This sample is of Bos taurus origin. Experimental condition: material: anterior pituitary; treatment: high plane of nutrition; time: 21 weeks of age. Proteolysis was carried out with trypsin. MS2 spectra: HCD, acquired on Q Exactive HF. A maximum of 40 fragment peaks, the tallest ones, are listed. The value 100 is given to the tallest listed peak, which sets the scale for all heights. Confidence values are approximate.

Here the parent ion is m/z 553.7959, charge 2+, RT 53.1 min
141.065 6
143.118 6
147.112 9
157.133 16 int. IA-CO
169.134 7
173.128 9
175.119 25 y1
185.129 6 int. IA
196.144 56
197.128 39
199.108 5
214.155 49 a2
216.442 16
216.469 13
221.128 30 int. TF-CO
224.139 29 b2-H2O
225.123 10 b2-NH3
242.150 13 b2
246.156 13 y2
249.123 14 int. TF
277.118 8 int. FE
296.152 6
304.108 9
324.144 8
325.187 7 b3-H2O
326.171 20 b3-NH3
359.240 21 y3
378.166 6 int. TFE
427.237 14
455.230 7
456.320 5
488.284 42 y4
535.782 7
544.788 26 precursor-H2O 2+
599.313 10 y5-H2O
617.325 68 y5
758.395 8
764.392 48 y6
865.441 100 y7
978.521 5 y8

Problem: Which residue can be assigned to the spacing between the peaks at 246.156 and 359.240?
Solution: Peak-to-peak difference 113.084; matches leucine or isoleucine (L/I), residue mass 113.084.

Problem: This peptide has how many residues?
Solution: Its length is 9 residues.

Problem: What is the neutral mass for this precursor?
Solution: 1105.577 Da, where the mass equals 2 times (m/z − 1.00728).

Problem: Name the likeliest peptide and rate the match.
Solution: QLTFEEIAR - high, 99%

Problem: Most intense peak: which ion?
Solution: m/z 865.441 corresponds to y7, i.e. the last 7 residues (TFEEIAR), charge 1+.

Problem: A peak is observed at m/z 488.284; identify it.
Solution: The peak at m/z 488.284 is assigned to y4, which represents the last 4 residues (EIAR), charge 1+.

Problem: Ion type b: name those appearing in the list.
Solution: b2.